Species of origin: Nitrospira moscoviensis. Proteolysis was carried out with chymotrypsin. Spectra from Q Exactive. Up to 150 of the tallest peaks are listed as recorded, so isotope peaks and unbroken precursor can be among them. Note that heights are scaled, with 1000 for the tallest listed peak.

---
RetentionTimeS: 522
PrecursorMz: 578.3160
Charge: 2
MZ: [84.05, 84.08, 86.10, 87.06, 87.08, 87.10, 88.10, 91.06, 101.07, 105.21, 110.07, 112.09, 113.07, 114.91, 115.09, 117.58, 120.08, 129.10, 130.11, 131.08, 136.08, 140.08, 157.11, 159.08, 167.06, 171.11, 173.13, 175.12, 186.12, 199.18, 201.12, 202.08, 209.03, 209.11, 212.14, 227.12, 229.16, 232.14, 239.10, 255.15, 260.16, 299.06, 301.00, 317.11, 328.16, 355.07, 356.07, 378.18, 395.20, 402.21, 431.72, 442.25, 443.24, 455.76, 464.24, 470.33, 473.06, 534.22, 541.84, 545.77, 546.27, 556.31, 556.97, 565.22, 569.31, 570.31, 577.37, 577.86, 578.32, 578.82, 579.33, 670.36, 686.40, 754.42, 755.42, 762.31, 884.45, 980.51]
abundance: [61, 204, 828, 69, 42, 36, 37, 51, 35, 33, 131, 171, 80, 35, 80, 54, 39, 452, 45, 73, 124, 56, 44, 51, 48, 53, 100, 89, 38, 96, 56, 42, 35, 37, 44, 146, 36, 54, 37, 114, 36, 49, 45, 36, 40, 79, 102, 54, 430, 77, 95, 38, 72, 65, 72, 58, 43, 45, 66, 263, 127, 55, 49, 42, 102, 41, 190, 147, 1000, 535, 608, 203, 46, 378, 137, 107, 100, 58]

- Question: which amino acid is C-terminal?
  Arginine, i.e. R.

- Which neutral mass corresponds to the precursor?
  1154.617 Da; that is (m/z − 1.00728) times 2.

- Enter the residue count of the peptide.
  The peptide has 12 residues.

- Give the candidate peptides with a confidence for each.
  GTSRPTIGGGPR (confidence 99%)

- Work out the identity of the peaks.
  578.32 -> prec^2, 86.10 -> imm(L/I), 578.82 -> prec^2+i, 754.42 -> y8, 112.09 -> imm(R-NH3), 755.42 -> y8+i, 255.15 -> y2-NH3, 569.31 -> prec-H2O^2, 884.45 -> b10, 175.12 -> y1, 402.21 -> b4, 131.08 -> a2, 443.24 -> y5, 455.76 -> y9^2, 980.51 -> y10-NH3, 159.08 -> b2, 157.11 -> y1-H2O, 87.10 -> imm(L/I)+i

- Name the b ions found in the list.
  b2, b4 and b10.